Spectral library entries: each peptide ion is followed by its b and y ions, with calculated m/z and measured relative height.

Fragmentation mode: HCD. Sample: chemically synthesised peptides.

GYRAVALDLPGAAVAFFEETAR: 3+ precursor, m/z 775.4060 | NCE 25
175.119 (5) (y1); 246.156 (8) (y2); 347.204 (9) (y3); 376.682 (2) (y6 2+); 377.193 (2) (b3);
423.727 (8) (b8 2+); 450.217 (5) (y7 2+); 476.246 (14) (y4); 480.269 (10) (b9 2+); 485.735 (2) (y8 2+);
528.795 (5) (b10 2+); 535.269 (5) (y9 2+); 547.299 (6) (b5); 557.306 (18) (b11 2+); 570.788 (3) (y10 2+);
592.825 (49) (b12 2+); 605.289 (26) (y5); 618.336 (5) (b6); 628.343 (74) (b13 2+); 677.878 (41) (b14 2+);
683.344 (91) (y13 2+); 713.396 (29) (b15 2+); 731.420 (9) (b7); 739.886 (4) (y14 2+); 752.357 (48) (y6);
786.930 (10) (b16 2+); 846.447 (36) (b8); 860.464 (3) (b17 2+); 899.426 (89) (y7); 924.986 (2) (b18 2+);
959.531 (87) (b9); 970.463 (100) (y8); 1069.531 (38) (y9); 1113.605 (4) (b11); 1140.568 (22) (y10);
1184.642 (6) (b12); 1211.605 (3) (y11); 1255.679 (14) (b13); 1268.627 (9) (y12); 1354.748 (2) (b14);
1365.680 (14) (y13); 1425.785 (2) (b15)

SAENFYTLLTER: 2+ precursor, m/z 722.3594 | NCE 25
159.076 (23) (b2); 175.119 (5) (y1); 288.119 (13) (b3); 304.162 (7) (y2); 402.162 (13) (b4);
405.209 (30) (y3); 448.248 (1) (y7 2+); 518.293 (29) (y4); 521.782 (1) (y8 2+); 549.230 (23) (b5);
578.803 (2) (y9 2+); 631.377 (26) (y5); 643.325 (5) (y10 2+); 678.843 (1) (y11 2+); 712.294 (4) (b6);
732.425 (65) (y6); 813.341 (2) (b7); 895.488 (100) (y7); 926.425 (2) (b8); 1039.510 (2) (b9);
1042.557 (36) (y8); 1140.557 (1) (b10); 1156.600 (35) (y9); 1285.642 (9) (y10)

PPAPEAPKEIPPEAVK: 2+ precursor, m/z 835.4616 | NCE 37
147.113 (23) (y1); 195.113 (34) (b2); 246.181 (6) (y2); 266.150 (30) (b3); 317.218 (9) (y3);
492.245 (8) (b5); 543.314 (15) (y5); 563.282 (40) (b6); 640.366 (100) (y6); 702.890 (7) (y13 2+);
712.875 (10) (b14 2+); 917.473 (26) (b9); 1030.557 (23) (b10); 1107.641 (9) (y10)

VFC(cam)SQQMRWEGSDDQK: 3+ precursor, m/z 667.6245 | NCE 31
147.113 (36) (y1); 247.144 (29) (b2); 275.171 (43) (y2); 390.198 (16) (y3); 407.175 (9) (b3);
505.225 (6) (y4); 560.755 (8) (y9 2+); 592.257 (6) (y5); 626.275 (12) (y10 2+); 649.279 (24) (y6);
690.304 (15) (y11 2+); 754.333 (13) (y12 2+); 778.321 (7) (y7); 797.849 (66) (y13 2+); 877.865 (100) (y14 2+);
951.399 (28) (y15 2+); 1037.466 (2) (b8); 1120.502 (5) (y9); 1223.545 (2) (b9); 1251.542 (5) (y10);
1379.601 (4) (y11)

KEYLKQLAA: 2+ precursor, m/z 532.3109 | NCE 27
161.092 (40) (y2); 258.145 (21) (b2); 274.176 (12) (y3); 331.697 (1) (b5 2+); 395.727 (10) (b6 2+);
402.235 (14) (y4); 421.208 (22) (b3); 452.269 (62) (b7 2+); 487.787 (100) (b8 2+); 530.330 (37) (y5);
534.292 (79) (b4); 643.414 (23) (y6); 662.387 (32) (b5); 790.446 (26) (b6); 806.477 (72) (y7);
903.530 (34) (b7); 935.520 (58) (y8); 974.567 (3) (b8)

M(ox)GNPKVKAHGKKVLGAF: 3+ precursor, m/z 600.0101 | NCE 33
166.086 (100) (y1); 205.064 (50) (b2); 237.123 (27) (y2); 294.145 (6) (y3); 319.107 (38) (b3);
386.213 (1) (b7 2+); 407.229 (6) (y4); 410.258 (3) (y8 2+); 421.731 (5) (b8 2+); 478.787 (29) (y9 2+);
490.261 (27) (b9 2+); 506.297 (3) (y5); 514.306 (23) (y10 2+); 518.771 (3) (b10 2+); 544.255 (3) (b5);
578.353 (6) (y11 2+); 582.819 (7) (b11 2+); 627.888 (11) (y12 2+); 634.392 (8) (y6); 643.323 (8) (b6);
646.866 (11) (b12 2+); 691.935 (7) (y13 2+); 696.401 (9) (b13 2+); 740.462 (83) (y14 2+); 752.943 (19) (b14 2+);
762.487 (5) (y7); 771.418 (6) (b7); 781.453 (11) (b15 2+); 797.483 (7) (y15 2+); 816.972 (22) (b16 2+);
819.509 (25) (y8); 825.994 (15) (y16 2+); 842.455 (6) (b8); 956.568 (10) (y9); 979.514 (2) (b9);
1027.605 (4) (y10); 1155.700 (3) (y11)

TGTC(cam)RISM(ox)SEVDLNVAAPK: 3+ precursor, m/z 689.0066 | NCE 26
147.113 (1) (y1); 159.076 (1) (b2); 244.166 (6) (y2); 315.203 (2) (y3); 386.240 (1) (y4);
462.207 (1) (b8 2+); 505.723 (1) (b9 2+); 570.245 (7) (b10 2+); 599.351 (4) (y6); 619.779 (1) (b11 2+);
645.324 (1) (y12 2+); 677.292 (7) (b12 2+); 688.840 (57) (y13 2+); 689.340 (100) (b6); 712.435 (4) (y7);
776.372 (5) (b7); 790.856 (1) (b14 2+); 827.462 (13) (y8); 903.448 (4) (y16 2+); 923.407 (2) (b8);
926.531 (11) (y9); 953.972 (1) (y17 2+); 1139.482 (3) (b10); 1142.605 (2) (y11)

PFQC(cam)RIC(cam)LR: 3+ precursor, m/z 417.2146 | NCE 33
175.119 (42) (y1); 245.128 (3) (b2); 288.203 (7) (y2); 359.213 (2) (y5 2+); 373.187 (1) (b3);
439.228 (8) (y6 2+); 448.234 (7) (y3); 503.258 (37) (y7 2+); 576.792 (100) (y8 2+)

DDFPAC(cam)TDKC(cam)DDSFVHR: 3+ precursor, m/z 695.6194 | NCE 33
175.119 (46) (y1); 231.061 (36) (b2); 312.178 (17) (y2); 411.246 (22) (y3); 558.315 (13) (y4);
582.267 (12) (y9 2+); 639.780 (6) (y10 2+); 645.347 (43) (y5); 690.304 (17) (y11 2+); 760.374 (30) (y6);
770.319 (59) (y12 2+); 805.838 (49) (y13 2+); 854.364 (100) (y14 2+); 875.401 (35) (y7); 927.898 (9) (y15 2+);
1035.431 (47) (y8); 1163.526 (22) (y9); 1278.553 (19) (y10); 1379.601 (19) (y11)

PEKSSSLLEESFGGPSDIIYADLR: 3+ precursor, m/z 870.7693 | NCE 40
175.119 (60) (y1); 227.103 (23) (b2); 288.203 (100) (y2); 355.198 (12) (b3); 403.230 (7) (y3);
442.230 (6) (b4); 474.267 (9) (y4); 637.330 (27) (y5); 729.378 (11) (b7); 750.414 (34) (y6);
842.462 (7) (b8); 863.499 (20) (y7); 978.525 (9) (y8); 1065.557 (14) (y9); 1162.610 (15) (y10);
1219.632 (8) (y11); 1276.653 (21) (y12); 1423.722 (6) (y13)